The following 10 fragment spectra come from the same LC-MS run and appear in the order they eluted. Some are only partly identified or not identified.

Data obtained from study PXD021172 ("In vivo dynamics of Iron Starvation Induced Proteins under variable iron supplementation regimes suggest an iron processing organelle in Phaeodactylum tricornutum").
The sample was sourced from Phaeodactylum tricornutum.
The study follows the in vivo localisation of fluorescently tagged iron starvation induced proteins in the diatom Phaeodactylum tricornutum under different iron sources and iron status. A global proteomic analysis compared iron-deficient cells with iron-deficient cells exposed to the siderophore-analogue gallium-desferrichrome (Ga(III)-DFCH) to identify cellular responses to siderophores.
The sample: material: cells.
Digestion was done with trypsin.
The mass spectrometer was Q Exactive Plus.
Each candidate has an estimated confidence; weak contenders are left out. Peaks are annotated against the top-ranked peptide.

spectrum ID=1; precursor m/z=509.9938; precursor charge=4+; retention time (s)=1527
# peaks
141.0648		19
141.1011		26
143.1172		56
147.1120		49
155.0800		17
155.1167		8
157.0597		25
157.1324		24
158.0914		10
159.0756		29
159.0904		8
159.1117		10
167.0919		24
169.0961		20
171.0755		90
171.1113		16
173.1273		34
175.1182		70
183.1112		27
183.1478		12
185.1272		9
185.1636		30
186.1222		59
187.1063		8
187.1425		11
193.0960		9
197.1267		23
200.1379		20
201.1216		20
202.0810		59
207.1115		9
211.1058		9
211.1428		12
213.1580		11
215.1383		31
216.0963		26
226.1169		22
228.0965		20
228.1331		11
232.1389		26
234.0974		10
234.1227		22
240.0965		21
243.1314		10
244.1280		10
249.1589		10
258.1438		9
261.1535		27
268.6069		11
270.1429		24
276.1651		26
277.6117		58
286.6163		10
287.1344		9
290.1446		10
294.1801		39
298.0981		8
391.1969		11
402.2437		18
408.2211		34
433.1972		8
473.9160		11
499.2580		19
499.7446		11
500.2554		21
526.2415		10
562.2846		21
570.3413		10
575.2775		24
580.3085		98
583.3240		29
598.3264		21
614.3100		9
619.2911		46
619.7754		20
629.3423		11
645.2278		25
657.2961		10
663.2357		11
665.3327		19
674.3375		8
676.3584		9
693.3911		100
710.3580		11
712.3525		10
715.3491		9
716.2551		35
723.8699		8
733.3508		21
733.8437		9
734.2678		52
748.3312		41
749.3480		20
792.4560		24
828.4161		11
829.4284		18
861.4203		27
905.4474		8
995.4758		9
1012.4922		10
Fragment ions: 175.1182 (y1); 276.1651 (y2); 583.3240 (y4); 1012.4922 (y7); 575.2775 (y8^2); 733.3508 (y12^2); 202.0810 (b2); 158.0914 (y1-NH3); 186.1222 (y3-H2O^2); 159.0904 (imm. W)
What it could be:
1. SNLEQAGSTHNWEH(cam)ITR - low, 40%
2. other - low, 60%

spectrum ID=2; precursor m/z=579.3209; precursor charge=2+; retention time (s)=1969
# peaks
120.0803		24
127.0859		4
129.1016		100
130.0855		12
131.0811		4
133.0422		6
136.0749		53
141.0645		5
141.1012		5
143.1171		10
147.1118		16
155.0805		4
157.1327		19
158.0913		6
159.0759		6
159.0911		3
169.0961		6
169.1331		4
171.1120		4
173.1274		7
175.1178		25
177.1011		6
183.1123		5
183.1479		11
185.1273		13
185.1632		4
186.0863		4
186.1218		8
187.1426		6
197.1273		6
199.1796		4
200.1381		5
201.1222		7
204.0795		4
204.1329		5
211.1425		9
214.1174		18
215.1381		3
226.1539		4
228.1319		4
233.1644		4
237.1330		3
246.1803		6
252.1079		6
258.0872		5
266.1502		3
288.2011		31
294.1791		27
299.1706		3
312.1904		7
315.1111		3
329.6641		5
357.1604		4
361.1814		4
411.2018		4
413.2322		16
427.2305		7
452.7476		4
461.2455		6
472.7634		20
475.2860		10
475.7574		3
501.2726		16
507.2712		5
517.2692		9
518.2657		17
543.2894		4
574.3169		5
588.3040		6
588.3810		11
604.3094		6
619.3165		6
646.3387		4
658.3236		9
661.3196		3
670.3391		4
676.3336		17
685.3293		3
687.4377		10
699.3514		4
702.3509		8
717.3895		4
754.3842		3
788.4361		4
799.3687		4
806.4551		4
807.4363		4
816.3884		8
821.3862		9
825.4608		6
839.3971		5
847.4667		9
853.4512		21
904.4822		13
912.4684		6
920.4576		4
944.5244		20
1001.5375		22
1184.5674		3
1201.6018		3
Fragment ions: 147.1118 (y1); 246.1803 (y2); 475.2860 (y4); 687.4377 (y6); 847.4667 (y7); 944.5244 (y8); 472.7634 (y8^2); 1001.5375 (y9); 501.2726 (y9^2); 214.1174 (b2); 912.4684 (b8); 130.0855 (y1-NH3); 129.1016 (a1); 186.1218 (a2); 315.1111 (int(GPC(cam))); 357.1604 (int(PC(cam)V)); 699.3514 (int(PC(cam)VITQ)); 133.0422 (imm. C(cam))
What it could be:
1. (cam)-VGPC(cam)VITQVK - high, 85%
2. other - very low, 15%

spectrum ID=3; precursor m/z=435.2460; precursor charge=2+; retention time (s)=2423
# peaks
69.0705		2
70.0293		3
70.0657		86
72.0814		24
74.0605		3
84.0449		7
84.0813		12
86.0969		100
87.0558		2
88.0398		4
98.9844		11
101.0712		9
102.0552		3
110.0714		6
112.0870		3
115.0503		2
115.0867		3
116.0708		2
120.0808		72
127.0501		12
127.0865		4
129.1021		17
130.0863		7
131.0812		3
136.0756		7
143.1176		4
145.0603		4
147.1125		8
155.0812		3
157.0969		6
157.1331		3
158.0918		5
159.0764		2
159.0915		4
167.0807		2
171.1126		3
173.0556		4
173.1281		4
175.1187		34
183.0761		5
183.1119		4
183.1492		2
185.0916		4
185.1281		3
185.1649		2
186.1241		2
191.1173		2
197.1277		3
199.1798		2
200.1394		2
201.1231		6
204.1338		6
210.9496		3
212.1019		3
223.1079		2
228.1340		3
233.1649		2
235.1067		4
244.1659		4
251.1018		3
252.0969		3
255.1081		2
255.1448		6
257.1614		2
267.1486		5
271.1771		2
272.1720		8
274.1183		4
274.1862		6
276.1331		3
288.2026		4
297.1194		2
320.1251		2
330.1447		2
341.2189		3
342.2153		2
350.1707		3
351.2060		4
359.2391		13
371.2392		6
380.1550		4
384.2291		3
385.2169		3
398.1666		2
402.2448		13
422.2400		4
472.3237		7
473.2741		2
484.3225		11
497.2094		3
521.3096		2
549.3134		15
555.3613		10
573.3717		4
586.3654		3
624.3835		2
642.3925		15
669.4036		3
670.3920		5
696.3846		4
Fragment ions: 175.1187 (y1); 288.2026 (y2); 359.2391 (y3); 472.3237 (y4); 573.3717 (y5); 183.0761 (b2); 297.1194 (b3); 398.1666 (b4); 158.0918 (y1-NH3); 271.1771 (y2-NH3); 342.2153 (y3-NH3); 555.3613 (y5-H2O); 669.4036 (y6-H2O); 670.3920 (y6-NH3); 380.1550 (b4-H2O); 155.0812 (a2); 70.0657 (imm. P); 74.0605 (imm. T); 86.0969 (imm. L/I); 87.0558 (imm. N); 112.0870 (imm. R-NH3)
What it could be:
1. (fo)-GPNTIAIR - high, 85%
2. other - very low, 15%

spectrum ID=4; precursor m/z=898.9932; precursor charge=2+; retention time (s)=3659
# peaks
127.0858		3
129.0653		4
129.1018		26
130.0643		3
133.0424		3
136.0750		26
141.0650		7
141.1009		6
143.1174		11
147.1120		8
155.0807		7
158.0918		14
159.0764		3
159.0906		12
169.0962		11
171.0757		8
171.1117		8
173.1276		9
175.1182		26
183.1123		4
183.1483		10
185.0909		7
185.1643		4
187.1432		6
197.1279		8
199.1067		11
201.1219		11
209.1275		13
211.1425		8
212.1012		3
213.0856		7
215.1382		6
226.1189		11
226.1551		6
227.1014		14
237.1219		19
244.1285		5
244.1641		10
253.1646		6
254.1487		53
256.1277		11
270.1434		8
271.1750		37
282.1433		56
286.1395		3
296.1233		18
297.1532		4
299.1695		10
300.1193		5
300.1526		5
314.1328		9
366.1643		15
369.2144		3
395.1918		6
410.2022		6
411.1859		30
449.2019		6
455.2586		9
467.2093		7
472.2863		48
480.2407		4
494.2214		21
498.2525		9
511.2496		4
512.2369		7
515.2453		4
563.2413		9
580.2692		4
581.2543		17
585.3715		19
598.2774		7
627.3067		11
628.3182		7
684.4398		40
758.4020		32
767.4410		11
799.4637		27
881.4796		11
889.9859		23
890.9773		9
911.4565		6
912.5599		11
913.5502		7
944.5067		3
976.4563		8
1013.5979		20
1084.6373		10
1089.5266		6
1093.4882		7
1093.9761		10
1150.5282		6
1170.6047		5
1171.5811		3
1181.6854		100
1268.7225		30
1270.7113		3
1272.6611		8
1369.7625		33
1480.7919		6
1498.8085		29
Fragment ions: none made
What it could be: unidentified

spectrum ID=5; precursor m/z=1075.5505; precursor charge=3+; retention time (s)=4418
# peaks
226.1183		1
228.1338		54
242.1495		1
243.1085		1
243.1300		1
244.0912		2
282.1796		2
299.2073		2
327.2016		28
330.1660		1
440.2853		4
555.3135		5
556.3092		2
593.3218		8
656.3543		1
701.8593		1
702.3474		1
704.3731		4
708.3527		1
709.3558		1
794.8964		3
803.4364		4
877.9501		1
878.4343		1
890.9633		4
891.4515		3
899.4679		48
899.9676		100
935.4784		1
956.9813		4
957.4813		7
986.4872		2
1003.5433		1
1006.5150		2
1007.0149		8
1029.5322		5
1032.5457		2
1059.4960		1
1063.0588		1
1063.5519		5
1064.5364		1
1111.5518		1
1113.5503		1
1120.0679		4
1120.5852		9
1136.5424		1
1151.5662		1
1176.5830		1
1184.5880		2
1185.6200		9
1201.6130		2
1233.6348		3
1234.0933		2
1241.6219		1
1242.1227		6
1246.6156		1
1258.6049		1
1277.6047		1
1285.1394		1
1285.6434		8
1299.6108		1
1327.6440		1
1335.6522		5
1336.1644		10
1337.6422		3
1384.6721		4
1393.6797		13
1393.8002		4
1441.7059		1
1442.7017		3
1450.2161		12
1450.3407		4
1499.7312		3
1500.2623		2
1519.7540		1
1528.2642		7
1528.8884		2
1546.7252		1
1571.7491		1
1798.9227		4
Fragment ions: 704.3731 (y6); 803.4364 (y7); 1029.5322 (y9); 1185.6200 (y10); 593.3218 (y10^2); 899.4679 (y15^2); 956.9813 (y16^2); 1006.5150 (y17^2); 1063.0588 (y18^2); 1120.0679 (y19^2); 1184.5880 (y20^2); 1241.6219 (y21^2); 1285.1394 (y22^2); 1335.6522 (y23^2); 228.1338 (b2); 327.2016 (b3); 440.2853 (b4); 555.3135 (b5); 656.3543 (b6); 986.4872 (b9); 1384.6721 (y12-NH3); 890.9633 (y15-NH3^2); 1111.5518 (y19-NH3^2); 299.2073 (a3); 244.0912 (int(NE)); 330.1660 (int(LDT)); 899.9676 (y15^2 13C); 957.4813 (y16^2 13C); 1336.1644 (y23^2 13C)
What it could be:
1. (cam)-IGVLDTSNENLVDPIWTDRPEVPTSPFR - moderate, 70%
2. other - very low, 30%

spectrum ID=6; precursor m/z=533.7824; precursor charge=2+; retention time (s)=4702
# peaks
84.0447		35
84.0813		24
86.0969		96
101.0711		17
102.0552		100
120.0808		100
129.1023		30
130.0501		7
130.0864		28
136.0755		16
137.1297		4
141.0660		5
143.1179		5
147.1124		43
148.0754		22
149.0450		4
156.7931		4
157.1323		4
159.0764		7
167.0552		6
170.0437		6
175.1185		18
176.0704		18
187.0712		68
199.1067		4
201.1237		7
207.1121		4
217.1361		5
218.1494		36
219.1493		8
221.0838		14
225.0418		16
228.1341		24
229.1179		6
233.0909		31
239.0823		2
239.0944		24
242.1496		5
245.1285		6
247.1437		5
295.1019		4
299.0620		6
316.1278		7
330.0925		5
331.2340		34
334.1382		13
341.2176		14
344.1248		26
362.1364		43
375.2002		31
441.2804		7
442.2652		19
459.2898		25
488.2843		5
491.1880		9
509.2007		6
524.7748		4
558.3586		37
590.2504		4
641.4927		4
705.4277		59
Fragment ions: 147.1124 (y1); 218.1494 (y2); 331.2340 (y3); 459.2898 (y4); 558.3586 (y5); 705.4277 (y6); 176.0704 (b1); 233.0909 (b2); 362.1364 (b3); 509.2007 (b4); 129.1023 (y1-H2O); 130.0864 (y1-NH3); 201.1237 (y2-NH3); 441.2804 (y4-H2O); 442.2652 (y4-NH3); 344.1248 (b3-H2O); 491.1880 (b4-H2O); 148.0754 (a1); 334.1382 (a3); 524.7748 (prec-H2O^2); 159.0764 (int(GE-CO)); 187.0712 (int(GE)); 219.1493 (int(FV-CO)); 228.1341 (int(VQ)); 242.1496 (int(QL)); 247.1437 (int(FV)); 341.2176 (int(VQL)); 375.2002 (int(FVQ)); 488.2843 (int(FVQL)); 84.0447 (imm. E-H2O); 84.0813 (imm. K-NH3); 86.0969 (imm. L/I); 101.0711 (imm. Q); 102.0552 (imm. E); 120.0808 (imm. F)
What it could be:
1. (fo)-FGEFVQLAK - high, 90%

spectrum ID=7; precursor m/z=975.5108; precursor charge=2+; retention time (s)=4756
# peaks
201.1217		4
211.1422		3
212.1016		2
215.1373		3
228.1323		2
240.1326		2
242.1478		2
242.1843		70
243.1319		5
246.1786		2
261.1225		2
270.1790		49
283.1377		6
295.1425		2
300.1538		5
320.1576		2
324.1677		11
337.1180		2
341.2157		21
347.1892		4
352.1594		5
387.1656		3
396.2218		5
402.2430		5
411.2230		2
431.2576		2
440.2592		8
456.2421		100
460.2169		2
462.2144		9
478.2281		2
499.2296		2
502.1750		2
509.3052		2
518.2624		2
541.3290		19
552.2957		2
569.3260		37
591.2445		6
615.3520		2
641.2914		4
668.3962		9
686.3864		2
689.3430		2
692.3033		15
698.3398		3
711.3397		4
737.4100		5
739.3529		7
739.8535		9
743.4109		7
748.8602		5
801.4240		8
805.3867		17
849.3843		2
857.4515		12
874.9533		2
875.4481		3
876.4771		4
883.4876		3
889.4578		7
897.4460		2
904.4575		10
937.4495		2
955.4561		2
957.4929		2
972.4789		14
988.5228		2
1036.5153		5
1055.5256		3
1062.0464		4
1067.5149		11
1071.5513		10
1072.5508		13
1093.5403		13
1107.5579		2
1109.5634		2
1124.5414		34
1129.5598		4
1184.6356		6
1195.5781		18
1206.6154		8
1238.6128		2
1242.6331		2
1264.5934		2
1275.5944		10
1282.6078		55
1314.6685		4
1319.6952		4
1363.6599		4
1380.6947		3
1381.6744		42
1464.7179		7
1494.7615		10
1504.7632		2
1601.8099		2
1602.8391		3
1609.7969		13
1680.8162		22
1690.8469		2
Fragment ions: 347.1892 (y3); 462.2144 (y4); 692.3033 (y6); 805.3867 (y7); 904.4575 (y8); 1067.5149 (y9); 1124.5414 (y10); 1195.5781 (y11); 1282.6078 (y12); 1381.6744 (y13); 1494.7615 (y14); 1609.7969 (y15); 1680.8162 (y16); 897.4460 (y17^2); 270.1790 (b2); 341.2157 (b3); 456.2421 (b4); 569.3260 (b5); 668.3962 (b6); 883.4876 (b9); 1264.5934 (y12-H2O); 1363.6599 (y13-H2O); 737.4100 (b7-H2O); 242.1843 (a2); 541.3290 (a5); 215.1373 (int(LT)); 300.1538 (int(LAD)); 320.1576 (int(GYV))
What it could be:
1. (cam)-VLADIVSAGYVLTEDAEK - high, 85%
2. other - very low, 15%

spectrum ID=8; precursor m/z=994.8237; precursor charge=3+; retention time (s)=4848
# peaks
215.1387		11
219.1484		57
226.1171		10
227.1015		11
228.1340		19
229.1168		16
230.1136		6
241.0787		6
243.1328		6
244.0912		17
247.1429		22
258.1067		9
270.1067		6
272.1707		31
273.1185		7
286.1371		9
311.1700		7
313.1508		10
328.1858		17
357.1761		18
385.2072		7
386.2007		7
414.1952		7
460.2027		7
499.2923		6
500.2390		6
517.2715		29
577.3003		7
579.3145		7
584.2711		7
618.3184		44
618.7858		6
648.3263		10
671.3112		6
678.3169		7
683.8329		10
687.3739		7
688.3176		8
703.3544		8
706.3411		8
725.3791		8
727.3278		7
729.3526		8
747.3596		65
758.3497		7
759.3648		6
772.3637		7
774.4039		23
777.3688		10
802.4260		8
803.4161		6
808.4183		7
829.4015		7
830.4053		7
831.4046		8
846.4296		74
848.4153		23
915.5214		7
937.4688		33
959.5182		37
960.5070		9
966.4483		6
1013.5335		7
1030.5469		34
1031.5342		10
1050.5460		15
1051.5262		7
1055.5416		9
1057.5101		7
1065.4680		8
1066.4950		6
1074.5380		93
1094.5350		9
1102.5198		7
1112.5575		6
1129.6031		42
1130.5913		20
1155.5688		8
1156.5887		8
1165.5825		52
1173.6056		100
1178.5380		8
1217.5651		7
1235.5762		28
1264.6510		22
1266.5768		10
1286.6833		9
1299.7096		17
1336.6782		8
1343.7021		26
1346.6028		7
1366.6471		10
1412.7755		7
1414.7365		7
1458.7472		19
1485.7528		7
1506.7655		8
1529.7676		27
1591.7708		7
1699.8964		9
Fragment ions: 959.5182 (y18^2); 247.1429 (b2); 577.3003 (b6); 706.3411 (b7); 777.3688 (b8); 848.4153 (b9); 1065.4680 (b11); 1178.5380 (b12); 1235.5762 (b13); 1591.7708 (b17); 648.3263 (y6-H2O); 1094.5350 (y21-H2O^2); 688.3176 (b7-H2O); 759.3648 (b8-H2O); 830.4053 (b9-H2O); 1217.5651 (b13-H2O); 219.1484 (a2); 831.4046 (b9-H2O 13C)
What it could be:
1. FVSGSVEAAC(cam)GLGLADGIVD(cam)LVETGTTMR - very low, 10%
2. FVSGSVEAAC(cam)GLGLAD(cam)GIVDLVETGTTMR - very low, 10%
3. FVSGSVEAAC(cam)GLGLADGIVDLVE(cam)TGTTMR - very low, 10%
4. other - moderate, 70%
Positional isomers that this scan does not fully resolve.

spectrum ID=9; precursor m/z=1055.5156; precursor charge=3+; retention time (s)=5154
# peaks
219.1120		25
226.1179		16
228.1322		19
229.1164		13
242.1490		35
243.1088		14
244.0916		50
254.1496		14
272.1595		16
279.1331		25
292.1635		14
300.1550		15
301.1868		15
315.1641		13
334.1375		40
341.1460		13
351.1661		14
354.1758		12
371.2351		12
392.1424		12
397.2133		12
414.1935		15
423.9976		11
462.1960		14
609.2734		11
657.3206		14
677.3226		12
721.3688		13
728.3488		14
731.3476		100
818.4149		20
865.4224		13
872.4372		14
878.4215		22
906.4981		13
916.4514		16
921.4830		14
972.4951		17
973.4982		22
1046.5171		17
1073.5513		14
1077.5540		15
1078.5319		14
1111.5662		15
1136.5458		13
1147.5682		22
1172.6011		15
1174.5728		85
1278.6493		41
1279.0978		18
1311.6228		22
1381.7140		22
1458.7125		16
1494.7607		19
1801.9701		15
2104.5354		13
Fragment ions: 731.3476 (y7); 878.4215 (y8); 1174.5728 (y11); 1311.6228 (y12); 1458.7125 (y13); 865.4224 (y16^2); 972.4951 (y18^2); 219.1120 (b2); 334.1375 (b3); 462.1960 (b4); 609.2734 (b5); 272.1595 (y3-NH3)
What it could be:
1. FADQFDFSVYLTSLAFHPQAFPGQC(cam)AAK at M+1 - high, 90%

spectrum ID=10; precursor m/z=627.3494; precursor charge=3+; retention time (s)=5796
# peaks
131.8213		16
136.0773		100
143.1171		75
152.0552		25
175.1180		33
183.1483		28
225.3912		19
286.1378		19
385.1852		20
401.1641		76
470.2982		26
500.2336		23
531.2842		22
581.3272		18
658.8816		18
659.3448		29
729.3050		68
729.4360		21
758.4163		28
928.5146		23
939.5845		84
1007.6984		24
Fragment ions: 729.4360 (y6); 939.5845 (y8); 470.2982 (y8^2); 286.1378 (b2); 401.1641 (b3); 500.2336 (b4); 729.3050 (b6); 143.1171 (a1); 581.3272 (int(PLLEQ))
What it could be:
1. (cam)-IDDVNDIVPLLEQLVK - very low, 35%
2. other - moderate, 65%